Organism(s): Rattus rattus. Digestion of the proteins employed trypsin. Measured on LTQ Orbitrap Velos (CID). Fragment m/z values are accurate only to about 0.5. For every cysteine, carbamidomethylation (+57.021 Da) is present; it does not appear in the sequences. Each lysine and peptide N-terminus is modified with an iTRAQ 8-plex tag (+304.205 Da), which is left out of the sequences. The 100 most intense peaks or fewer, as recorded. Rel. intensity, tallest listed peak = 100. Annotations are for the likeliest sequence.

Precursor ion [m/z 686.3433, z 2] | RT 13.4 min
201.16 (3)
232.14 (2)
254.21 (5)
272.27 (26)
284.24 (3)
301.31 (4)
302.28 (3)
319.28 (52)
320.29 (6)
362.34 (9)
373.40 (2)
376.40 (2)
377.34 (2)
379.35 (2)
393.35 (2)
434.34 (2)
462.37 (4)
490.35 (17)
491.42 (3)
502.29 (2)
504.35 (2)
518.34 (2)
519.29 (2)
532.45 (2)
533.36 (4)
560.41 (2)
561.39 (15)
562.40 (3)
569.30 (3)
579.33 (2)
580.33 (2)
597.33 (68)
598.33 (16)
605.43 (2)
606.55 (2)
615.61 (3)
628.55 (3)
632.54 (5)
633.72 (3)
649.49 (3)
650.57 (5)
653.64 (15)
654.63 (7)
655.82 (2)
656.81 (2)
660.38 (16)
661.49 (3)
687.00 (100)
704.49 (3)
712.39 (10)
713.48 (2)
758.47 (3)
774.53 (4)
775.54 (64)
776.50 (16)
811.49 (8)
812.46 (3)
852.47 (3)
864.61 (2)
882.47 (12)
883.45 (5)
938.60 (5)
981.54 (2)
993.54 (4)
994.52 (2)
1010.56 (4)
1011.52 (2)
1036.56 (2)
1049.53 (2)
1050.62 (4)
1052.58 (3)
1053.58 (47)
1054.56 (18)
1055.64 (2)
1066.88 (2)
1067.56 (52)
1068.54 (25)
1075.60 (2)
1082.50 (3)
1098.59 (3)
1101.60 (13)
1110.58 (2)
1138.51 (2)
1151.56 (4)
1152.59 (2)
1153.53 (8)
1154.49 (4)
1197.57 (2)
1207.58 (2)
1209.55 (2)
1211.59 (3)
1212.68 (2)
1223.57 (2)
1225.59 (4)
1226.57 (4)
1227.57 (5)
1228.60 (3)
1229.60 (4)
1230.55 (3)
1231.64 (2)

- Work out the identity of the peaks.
  y3 +GSR	319.28
y4 +D	434.34
y5 +Y	597.33
y6 +D	712.39
y7 +V	811.49
y8 +A	882.47
y9 +Q	1010.56
b1 +G	362.34
b2 +Q	490.35
b3 +A	561.39
b4 +V	660.38
b5 +D	775.54
b6 +Y	938.60
b7 +D	1053.58
b8 +G	1110.58
b9 +S	1197.57
y5-H2O	579.33
y9-NH3	993.54
b5-NH3	758.47
b7-NH3	1036.56
a2	462.37
a3	533.36
a4	632.54
b2 isotope	491.42
b3 isotope	562.40
y5 isotope	598.33
b4 isotope	661.49
y6 isotope	713.48
b5 isotope	776.50
y7 isotope	812.46
y8 isotope	883.45
y9-NH3 isotope	994.52
y9 isotope	1011.52
b7 isotope	1054.56

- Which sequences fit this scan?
  GQAVDYDGSR
Probability: 0.99